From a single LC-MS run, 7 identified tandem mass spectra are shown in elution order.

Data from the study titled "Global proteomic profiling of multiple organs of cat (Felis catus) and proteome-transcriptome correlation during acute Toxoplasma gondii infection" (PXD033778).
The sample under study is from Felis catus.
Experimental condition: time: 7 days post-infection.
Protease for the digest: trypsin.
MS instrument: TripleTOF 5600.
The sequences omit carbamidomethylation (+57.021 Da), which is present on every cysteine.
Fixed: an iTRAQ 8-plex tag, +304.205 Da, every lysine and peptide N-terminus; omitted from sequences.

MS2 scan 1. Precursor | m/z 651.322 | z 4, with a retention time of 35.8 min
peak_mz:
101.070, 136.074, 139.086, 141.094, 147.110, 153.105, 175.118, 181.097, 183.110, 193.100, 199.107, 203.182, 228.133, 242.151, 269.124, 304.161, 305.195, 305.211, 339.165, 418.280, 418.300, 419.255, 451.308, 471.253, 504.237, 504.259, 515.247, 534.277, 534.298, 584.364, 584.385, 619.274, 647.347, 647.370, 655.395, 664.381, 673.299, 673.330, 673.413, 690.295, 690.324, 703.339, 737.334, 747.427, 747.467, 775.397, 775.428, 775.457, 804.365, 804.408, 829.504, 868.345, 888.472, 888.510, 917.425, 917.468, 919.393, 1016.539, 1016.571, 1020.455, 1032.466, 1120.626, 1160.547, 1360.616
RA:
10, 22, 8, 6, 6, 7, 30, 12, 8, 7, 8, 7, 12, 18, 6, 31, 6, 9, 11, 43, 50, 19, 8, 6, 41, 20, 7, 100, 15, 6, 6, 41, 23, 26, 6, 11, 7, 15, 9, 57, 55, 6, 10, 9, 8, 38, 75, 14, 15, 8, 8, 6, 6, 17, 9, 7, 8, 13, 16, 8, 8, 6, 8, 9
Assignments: b1 418.300, y2 304.161, y1 175.118, Imm-Y 136.074, Imm-Q 101.070, cleaved tag 305.211, b4 673.413, b6 829.504, b3-H2O 584.364, b8 1120.626, b4-H2O 655.395
Assignment: IPSAVGYQPTLATDM[Oxidation]GTM[Oxidation]QER
Estimated probability: 90%
Intensity explained: 17% | Backbone bonds with an ion: 6 of 20 | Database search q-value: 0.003 | Observed mass: 2601.259 Da
Looks chimeric with: NDLQLQVQAEQDNLADAEER (4+, m/z 651.58): y4 504.237, b2 534.277, b4 775.428, b5 888.510, y8 917.425, b6 1016.571

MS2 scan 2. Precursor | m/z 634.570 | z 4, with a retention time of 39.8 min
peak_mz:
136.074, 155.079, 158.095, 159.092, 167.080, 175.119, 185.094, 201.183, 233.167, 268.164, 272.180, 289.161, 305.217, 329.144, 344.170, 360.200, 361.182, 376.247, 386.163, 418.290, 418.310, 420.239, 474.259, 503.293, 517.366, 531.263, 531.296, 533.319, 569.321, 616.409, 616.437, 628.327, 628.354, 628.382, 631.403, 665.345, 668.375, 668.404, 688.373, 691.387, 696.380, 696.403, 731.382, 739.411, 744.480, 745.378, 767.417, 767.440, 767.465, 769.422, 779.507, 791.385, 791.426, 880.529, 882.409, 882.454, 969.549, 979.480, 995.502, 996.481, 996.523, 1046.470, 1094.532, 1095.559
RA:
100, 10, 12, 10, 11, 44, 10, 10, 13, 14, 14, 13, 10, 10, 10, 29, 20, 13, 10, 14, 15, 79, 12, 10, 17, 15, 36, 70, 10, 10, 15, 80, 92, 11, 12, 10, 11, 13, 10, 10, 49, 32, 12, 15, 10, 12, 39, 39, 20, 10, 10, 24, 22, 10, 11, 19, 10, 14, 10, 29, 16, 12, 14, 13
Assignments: Imm-Y 136.074, y6 628.354, b1 420.239, b2 533.319, b3 696.380, y1 175.119, b4 767.417, y5 531.296, y3 361.182, internal PGI 268.164, a3 668.404, y4 474.259, y1-NH3 158.095, internal PG 155.079
Assignment: DLYANTVLSGGTTM[Oxidation]YPGIADR
Estimated probability: 90%
Intensity explained: 43% | Backbone bonds with an ion: 9 of 20 | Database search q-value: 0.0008 | Observed mass: 2534.251 Da

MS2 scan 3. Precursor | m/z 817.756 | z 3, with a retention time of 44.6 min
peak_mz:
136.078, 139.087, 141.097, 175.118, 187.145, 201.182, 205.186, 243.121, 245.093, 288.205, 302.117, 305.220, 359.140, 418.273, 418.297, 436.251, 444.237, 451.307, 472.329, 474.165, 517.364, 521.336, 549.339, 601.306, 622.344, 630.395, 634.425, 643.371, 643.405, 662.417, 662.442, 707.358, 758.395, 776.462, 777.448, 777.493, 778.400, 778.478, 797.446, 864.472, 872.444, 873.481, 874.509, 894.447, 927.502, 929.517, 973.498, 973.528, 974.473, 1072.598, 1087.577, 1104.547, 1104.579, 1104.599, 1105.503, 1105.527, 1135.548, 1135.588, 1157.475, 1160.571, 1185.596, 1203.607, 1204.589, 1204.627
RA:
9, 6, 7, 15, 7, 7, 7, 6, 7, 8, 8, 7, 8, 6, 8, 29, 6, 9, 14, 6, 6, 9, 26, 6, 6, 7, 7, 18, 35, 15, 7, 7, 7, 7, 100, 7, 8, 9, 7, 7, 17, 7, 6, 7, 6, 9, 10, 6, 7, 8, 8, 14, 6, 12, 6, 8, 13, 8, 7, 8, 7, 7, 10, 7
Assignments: b4 777.448, b1 436.251, b2 549.339, y8 872.444, y1 175.118, b3 662.417, y10 1104.547, y4 472.329, y9 973.498, a2 521.336, internal PM[Oxidation]G 302.117, internal PM[Oxidation]GG 359.140, y2 288.205, b8 1135.588, a3 634.425, y11-H2O 1185.596, y11 1203.607, internal PM[Oxidation] 245.093, y14-NH3 2+ 707.358, b5 874.509
Assignment: MLLDPM[Oxidation]GGIVMTNDGNAILR
Estimated probability: 99%
Intensity explained: 47% | Backbone bonds with an ion: 13 of 19 | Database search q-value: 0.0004 | From protein: T-complex protein 1 subunit gamma (CCT3, A0ABI7XF76) | Protein's organism: Felis catus | Observed mass: 2450.246 Da

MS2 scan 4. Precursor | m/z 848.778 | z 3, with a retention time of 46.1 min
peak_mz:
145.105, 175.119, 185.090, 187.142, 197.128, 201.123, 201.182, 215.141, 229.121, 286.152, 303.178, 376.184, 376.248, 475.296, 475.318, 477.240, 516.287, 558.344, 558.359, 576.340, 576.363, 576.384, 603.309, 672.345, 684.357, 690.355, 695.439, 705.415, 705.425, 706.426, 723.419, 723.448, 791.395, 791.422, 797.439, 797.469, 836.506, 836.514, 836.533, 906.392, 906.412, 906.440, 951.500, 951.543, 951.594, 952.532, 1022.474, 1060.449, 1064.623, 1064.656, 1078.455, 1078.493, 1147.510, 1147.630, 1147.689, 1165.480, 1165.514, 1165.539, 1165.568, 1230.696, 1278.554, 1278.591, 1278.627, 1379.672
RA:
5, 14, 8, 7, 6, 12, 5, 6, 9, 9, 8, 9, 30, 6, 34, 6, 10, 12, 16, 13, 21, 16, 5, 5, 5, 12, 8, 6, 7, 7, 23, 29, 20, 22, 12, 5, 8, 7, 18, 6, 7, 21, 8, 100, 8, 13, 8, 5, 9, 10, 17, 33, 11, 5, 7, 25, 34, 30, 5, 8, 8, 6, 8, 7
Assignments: b6 951.543, y11 1165.514, b2 475.318, y10 1078.493, b1 376.248, b4 723.448, b3 576.363, y8 906.440, y7 791.395, b3-H2O 558.359, y1 175.119, internal VT 201.123, y6 690.355, y11-H2O 1147.510, y4 516.287, internal FID 376.184, y2-NH3 286.152, b7 1064.623, y2 303.178, a4 695.439, b5 836.514, b8-H2O 1147.689, b4-H2O 705.425, y12 1278.591, y6-H2O 672.345, y10-H2O 1060.449
Assignment: AVTFIDLTTLSGDDTSSNVQR
Estimated probability: 99%
Intensity explained: 56% | Backbone bonds with an ion: 16 of 20 | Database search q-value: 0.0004 | From protein: deoxyribose-phosphate aldolase (DERA, A0ABI7Z4I7) | Protein's organism: Felis catus | Observed mass: 2543.312 Da

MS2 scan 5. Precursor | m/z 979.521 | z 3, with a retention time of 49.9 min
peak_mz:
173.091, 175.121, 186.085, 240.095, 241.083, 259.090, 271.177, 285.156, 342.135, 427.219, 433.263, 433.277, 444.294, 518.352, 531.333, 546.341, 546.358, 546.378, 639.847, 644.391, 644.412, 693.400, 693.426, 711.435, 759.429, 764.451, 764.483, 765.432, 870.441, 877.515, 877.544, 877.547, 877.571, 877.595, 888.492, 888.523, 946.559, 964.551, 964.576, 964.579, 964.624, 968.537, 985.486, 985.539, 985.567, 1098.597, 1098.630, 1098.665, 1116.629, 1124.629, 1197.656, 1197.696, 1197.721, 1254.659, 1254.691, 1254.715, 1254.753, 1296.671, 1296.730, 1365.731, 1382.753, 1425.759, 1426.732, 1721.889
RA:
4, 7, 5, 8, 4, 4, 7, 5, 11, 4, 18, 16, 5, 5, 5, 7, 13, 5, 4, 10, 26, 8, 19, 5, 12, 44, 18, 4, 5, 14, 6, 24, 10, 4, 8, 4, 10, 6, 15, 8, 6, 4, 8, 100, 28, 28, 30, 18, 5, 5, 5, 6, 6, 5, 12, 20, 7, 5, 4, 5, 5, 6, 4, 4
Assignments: y9 985.539, b4 764.451, y10 1098.630, y6 644.412, y12 1254.715, b3 693.426, b1 433.277, b6 964.576, b2 546.358, y7 759.429, b6-H2O 946.559, y8 888.492, y1 175.121, y2-NH3 271.177, b5 877.544, y11 1197.696, b10 1425.759, internal QGV 285.156, a2 518.352, y13-NH3 1365.731, y4 444.294, b7 1124.629, y13 1382.753, y5 531.333, b9 1296.671, internal TA 173.091, b13-H2O 1721.889
Assignment: QLFALSCTAEEQGVLPEDLSGVIR
Estimated probability: 99%
Intensity explained: 54% | Backbone bonds with an ion: 20 of 23 | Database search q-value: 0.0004 | From protein: Guanine nucleotide-binding protein G(i) subunit alpha-2 (GNAI2, A0ABI8ARD0) | Protein's organism: Felis catus | Observed mass: 2935.541 Da

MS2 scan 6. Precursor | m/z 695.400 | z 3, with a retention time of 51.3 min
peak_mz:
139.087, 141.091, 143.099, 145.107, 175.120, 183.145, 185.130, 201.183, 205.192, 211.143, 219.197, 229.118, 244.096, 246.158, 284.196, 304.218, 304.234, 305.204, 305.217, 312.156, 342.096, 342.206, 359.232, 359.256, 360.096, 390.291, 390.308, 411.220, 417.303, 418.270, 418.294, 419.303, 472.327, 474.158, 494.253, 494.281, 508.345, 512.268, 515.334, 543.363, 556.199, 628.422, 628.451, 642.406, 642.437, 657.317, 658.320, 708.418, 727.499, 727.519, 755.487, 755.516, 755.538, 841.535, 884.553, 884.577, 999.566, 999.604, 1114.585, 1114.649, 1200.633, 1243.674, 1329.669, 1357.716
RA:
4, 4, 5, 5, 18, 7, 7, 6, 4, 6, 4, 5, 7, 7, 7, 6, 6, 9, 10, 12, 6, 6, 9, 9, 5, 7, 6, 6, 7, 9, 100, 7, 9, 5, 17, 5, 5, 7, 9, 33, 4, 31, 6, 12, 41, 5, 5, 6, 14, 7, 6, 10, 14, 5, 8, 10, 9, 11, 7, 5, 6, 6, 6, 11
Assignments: b1 418.294, y6 642.437, y5 543.363, b3 628.422, y1 175.120, b4 727.499, y12 1357.716, y7 755.516, y9 999.566, y4 472.327, y8 884.553, y2 246.158, internal AI 185.130, internal LVA 284.196, b9 1329.669, y11 1243.674, b8 1200.633, internal PI 211.143, a1 390.308, b5 841.535
Assignment: LPIVNEDDELVAIIAR
Estimated probability: 99%
Intensity explained: 52% | Backbone bonds with an ion: 12 of 15 | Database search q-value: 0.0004 | From protein: Inosine-5'-monophosphate dehydrogenase (IMPDH2, A0ABI8ASS7) | Protein's organism: Felis catus | Observed mass: 2083.178 Da

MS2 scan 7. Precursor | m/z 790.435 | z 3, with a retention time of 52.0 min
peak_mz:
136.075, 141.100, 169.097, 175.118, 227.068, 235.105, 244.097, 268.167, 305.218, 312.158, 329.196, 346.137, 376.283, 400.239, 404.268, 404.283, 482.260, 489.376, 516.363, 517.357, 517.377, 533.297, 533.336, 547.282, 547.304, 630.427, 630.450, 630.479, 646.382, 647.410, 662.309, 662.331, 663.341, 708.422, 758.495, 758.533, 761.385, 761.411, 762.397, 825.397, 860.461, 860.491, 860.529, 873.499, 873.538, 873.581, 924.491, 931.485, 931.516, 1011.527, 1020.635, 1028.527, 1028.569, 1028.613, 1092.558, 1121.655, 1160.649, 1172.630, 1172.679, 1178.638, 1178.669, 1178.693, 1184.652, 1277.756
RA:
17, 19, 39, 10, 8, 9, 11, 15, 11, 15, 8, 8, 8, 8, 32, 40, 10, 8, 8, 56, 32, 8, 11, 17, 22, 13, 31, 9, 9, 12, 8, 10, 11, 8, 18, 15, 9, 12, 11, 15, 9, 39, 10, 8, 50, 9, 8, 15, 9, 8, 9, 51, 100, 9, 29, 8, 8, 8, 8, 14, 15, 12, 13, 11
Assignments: b2 517.357, b5 873.538, b1 404.283, b3 630.450, y10 1092.558, y5-CH4SO 547.304, b4 758.495, y7 825.397, internal VPA 268.167, b8 1178.669, y12-CH4SO 1184.652, b9 1277.756, y6-CH4SO 662.331, y1 175.118, internal PAVVD 482.260, y8-CH4SO 860.461, a1 376.283, a2 489.376, b7 1121.655, y3-CH4SO 329.196, b8-H2O 1160.649
Assignment: VILQDFTGVPAVVDFAAM[Oxidation]R
Estimated probability: 99%
Intensity explained: 36% | Backbone bonds with an ion: 10 of 18 | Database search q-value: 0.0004 | From protein: Iron-responsive element-binding protein 1 (ACO1, A0ABI7X6T6) | Protein's organism: Felis catus | Observed mass: 2368.283 Da